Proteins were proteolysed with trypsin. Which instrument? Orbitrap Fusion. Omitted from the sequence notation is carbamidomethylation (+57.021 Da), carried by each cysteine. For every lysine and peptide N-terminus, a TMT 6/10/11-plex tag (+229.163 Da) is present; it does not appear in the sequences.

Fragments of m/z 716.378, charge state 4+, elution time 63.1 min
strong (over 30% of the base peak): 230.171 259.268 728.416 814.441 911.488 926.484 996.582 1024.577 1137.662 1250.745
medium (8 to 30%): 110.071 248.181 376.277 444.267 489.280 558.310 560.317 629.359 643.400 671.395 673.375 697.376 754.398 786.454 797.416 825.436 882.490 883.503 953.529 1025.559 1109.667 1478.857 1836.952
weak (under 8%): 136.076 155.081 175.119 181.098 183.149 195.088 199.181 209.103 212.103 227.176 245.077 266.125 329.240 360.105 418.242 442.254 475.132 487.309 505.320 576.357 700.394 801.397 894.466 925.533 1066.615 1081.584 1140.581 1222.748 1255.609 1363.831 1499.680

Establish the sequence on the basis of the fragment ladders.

For the precursor at m/z 716.378 in charge state 4+, the neutral mass is 2861.483 Da.

Series: y; read from: C-terminus; start: water plus a proton (19.018):
y1 175.119: +156.101 = R
y? 418.242: +243.123 = a mass that would fit R + S
y? 489.280: +71.038 = A
y? 560.317: +71.037 = A
y? 697.376: +137.059 = H
y? 754.398: +57.022 = G
y? 825.436: +71.038 = A
y? 926.484: +101.048 = T
y? 1025.559: +99.075 = V
y? 1140.581: +115.022 = D
y? 1255.609: +115.028 = D
y? 1499.680: +244.071 = a mass that would fit D + E, or M(+15.99) + P
MH+ minus the last y ion: 1362.81 = a stretch of undetermined residues

b ladder as read from the N-terminus, with a proton (1.007) as the base:
b? 629.359: +628.352 = a stretch of undetermined residues
b? 700.394: +71.035 = A
b? 814.441: +114.047 = N
b? 911.488: +97.047 = P
b? 1024.577: +113.089 = L/I
b? 1137.662: +113.085 = L/I
b? 1250.745: +113.083 = L/I
b? 1363.831: +113.086 = L/I
b? 1478.857: +115.026 = D

From b 1478.857, y 1255.609 and the neutral mass: 129.03 = E

Together the steps give [628.352 Da]ANPLLLLDEDDVTAGHAA[243.123 Da]R, with each open stretch written as its mass. Any L could be I.

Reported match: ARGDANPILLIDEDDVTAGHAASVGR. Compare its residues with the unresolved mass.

The gap of 628.352 is [TMT6plex]-ARGD, calculated 628.350.
The gap of 243.123 is SVG, calculated 243.122.
Whole peptide: calculated 2861.483 Da, measured 2861.483.

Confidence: near certain
Fragment annotation: b(9) (1137.662), b(7) (911.488), b(8) (1024.577), b(6) (814.441), a(8) (996.582), b(10) (1250.745), cleaved tag (230.171), y(10) (926.484), y(8) (754.398), y(6) (560.317), y(9) (825.436), y(7) (697.376), b(4) (629.359), b(12) (1478.857), y(5) (489.280), imm H (110.071), a(9) (1109.667), a(7) (883.503), b(6)-NH3 (797.416), y(11) (1025.559), int(IL-CO) (199.181), y(1) (175.119), b(5) (700.394), int(DE) (245.077), y(13) (1255.609), b(7)-NH3 (894.466), int(IL) (227.176), int(DEDD) (475.132), y(12) (1140.581), y(4) (418.242), int(GH) (195.088), int(HA) (209.103), y(15) (1499.680), int(NP) (212.103), int(DED) (360.105), int(AGH) (266.125), a(10) (1222.748), b(11) (1363.831)